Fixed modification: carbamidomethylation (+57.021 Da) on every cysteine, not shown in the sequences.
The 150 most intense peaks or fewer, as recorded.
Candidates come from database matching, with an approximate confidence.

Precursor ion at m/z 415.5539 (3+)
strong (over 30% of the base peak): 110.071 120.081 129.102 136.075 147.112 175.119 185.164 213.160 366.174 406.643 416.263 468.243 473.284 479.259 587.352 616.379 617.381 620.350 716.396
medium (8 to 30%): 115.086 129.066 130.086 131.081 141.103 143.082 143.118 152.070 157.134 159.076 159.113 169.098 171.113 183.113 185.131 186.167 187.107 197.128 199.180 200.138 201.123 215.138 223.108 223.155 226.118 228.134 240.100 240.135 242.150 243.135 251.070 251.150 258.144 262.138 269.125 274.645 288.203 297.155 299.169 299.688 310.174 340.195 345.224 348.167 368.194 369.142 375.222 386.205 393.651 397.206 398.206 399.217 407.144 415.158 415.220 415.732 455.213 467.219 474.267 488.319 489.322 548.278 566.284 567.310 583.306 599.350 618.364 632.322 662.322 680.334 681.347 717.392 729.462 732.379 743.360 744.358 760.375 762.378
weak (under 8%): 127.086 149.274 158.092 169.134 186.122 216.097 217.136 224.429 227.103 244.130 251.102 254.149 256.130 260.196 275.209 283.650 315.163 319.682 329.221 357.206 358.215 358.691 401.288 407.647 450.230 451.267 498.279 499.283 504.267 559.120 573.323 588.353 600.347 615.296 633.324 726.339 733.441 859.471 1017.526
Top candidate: GAVSAVQQELDK
Match confidence: 0.90
Formula: C52H89N15O20 | Theoretical neutral mass: 1243.6408 Da | Precursor mass error: -0.8 ppm | Explained intensity: 16% | Bond coverage: 10 of 11 | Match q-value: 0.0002 | Protein match: Methionine aminopeptidase 2 (Metap2, O08663) | Organism: Mus musculus | Observed mass: 1243.640 Da | Order not shown by the fragments: G1-A2
Labelled peaks:
147.112  y1
129.102  y1-H2O
130.086  y1-NH3
262.138  y2
743.360  y6-NH3
129.066  b2
744.358  y6-NH3 isotope
632.322  y5
228.134  b3
368.194  b5-H2O
297.155  b4-H2O
375.222  y3
760.375  y6
386.205  b5
200.138  a3
615.296  y5-NH3
504.267  y4
357.206  y3-H2O
633.324  y5 isotope
315.163  b4
1017.526  y9
244.130  y2-H2O
Probably co-isolated: HLDLSNVASYK, 3+, precursor 416.22. Ions: b2 251.150, y2 310.174, b3 366.174, y3 397.206, y4 468.243, b4 479.259, y5 567.310, b6 680.334

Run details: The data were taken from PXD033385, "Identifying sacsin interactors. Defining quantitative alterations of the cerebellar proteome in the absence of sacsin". Species listed for the study: Homo sapiens and Mus musculus. The sample: strain: C57BL/6; material: cerebellum; genotype: wild type; extract: whole tissue lysate (8 M urea); method: Orbitrap Exploris 480. Digestion of the proteins employed trypsin. Precursors were fragmented using HCD.